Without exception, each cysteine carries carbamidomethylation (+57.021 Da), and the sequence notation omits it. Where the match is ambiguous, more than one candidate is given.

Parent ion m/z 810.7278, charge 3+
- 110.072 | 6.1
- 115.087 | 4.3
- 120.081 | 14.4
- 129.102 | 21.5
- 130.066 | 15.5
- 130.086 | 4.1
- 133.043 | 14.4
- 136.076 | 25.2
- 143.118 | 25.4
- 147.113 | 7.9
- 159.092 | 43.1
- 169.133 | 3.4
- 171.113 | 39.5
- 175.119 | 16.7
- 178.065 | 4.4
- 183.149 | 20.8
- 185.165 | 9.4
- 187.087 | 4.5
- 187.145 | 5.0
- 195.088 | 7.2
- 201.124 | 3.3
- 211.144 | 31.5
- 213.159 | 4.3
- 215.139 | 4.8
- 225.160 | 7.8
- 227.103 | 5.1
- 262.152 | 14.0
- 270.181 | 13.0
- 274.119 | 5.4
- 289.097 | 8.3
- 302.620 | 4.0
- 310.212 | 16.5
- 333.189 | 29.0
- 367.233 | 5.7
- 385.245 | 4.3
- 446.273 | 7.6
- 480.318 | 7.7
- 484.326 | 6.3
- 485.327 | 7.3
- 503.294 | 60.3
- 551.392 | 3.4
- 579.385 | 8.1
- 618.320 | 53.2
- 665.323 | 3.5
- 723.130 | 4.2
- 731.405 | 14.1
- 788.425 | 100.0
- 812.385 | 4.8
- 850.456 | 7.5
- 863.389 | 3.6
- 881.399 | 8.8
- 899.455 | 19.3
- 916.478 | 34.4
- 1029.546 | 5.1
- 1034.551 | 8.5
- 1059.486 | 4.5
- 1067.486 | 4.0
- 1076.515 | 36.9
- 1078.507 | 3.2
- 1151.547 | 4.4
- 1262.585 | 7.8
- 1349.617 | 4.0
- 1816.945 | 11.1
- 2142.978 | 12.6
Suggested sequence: GLVPLVGSNDESWCQGLDGLASR
Estimated confidence: almost certain
Could also be: none
Molecular formula: C103H164N30O36S | Taxon: Brachypodium distachyon
Fragment annotation: imm C(cam) = 133.043, a2 = 143.118, imm W = 159.092, b2 = 171.113, y1 = 175.119, int. PL-28 = 183.149, int. LV-28 = 185.165, int. PL = 211.144, int. LV = 213.159, y2 = 262.152, b3 = 270.181, int. SW = 274.119, int. CQ = 289.097, int. LVP = 310.212, y3 = 333.189, b4 = 367.233, y4 = 446.273, b5 = 480.318, y5 = 503.294, a6 = 551.392, b6 = 579.385, y6 = 618.320, y7 = 731.405, y8 = 788.425, y9-17 = 899.455, y9 = 916.478, y10-17 = 1059.486, y10 = 1076.515, b12-17 = 1151.547, y11 = 1262.585, y12 = 1349.617, y20-18 = 2142.978

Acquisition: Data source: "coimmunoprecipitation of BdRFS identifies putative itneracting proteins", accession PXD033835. Biological source: Brachypodium distachyon. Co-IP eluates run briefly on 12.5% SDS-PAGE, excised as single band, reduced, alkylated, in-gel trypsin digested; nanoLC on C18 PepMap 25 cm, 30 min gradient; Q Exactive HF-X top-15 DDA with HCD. Conditions of this sample: material: leaf; health: healthy; extract: co-immunoprecipitation eluate, in-gel trypsin digest. Enzyme: trypsin. Processing: isotope clusters collapsed and converted to charge 1; other peaks left as measured.